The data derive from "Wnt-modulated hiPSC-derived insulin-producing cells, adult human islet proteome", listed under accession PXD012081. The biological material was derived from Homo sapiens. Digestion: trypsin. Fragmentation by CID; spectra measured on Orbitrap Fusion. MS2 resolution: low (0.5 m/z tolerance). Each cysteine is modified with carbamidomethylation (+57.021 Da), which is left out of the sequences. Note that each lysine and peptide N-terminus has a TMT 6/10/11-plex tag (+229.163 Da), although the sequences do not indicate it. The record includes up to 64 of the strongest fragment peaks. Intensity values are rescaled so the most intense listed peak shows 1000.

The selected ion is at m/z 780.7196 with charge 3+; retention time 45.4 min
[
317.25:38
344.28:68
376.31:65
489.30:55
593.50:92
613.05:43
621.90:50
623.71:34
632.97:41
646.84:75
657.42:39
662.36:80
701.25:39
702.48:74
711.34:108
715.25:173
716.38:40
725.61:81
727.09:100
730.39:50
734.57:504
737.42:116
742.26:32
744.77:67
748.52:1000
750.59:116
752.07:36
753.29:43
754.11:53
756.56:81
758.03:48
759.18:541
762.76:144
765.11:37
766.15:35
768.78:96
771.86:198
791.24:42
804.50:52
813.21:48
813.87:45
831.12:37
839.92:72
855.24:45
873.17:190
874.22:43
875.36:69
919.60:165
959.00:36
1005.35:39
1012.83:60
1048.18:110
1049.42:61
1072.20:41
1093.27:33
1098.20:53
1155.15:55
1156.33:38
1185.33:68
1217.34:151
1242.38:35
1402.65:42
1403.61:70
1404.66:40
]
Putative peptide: SPGEDASPGAGHEQEAFLGVR (0.99)
Modifications: only the fixed ones
Formula: C97[13C]4H155N28[15N]O35
Monoisotopic mass: 2339.1345 Da
Matched intensity: 36%
Bonds covered: 12 of 20
Assigned peaks: b1 = 317.25; y10++ = 593.50; y11++ = 621.90; b12++ = 646.84; y12++ = 657.42; y6 = 662.36; b13++ = 711.34; b5 = 715.25; b5 iso1 = 716.38; y14-H2O++ or y14-NH3++ = 725.61; y14++ = 734.57; y15-H2O++ = 768.78; y7 = 791.24; b15++ = 839.92; b7-H2O = 855.24; b7 = 873.17; b7 iso1 = 874.22; b16++ = 875.36; y8 = 919.60; b18++ = 1005.35; y9 = 1048.18; b13-H2O = 1403.61; b13-H2O iso1 = 1404.66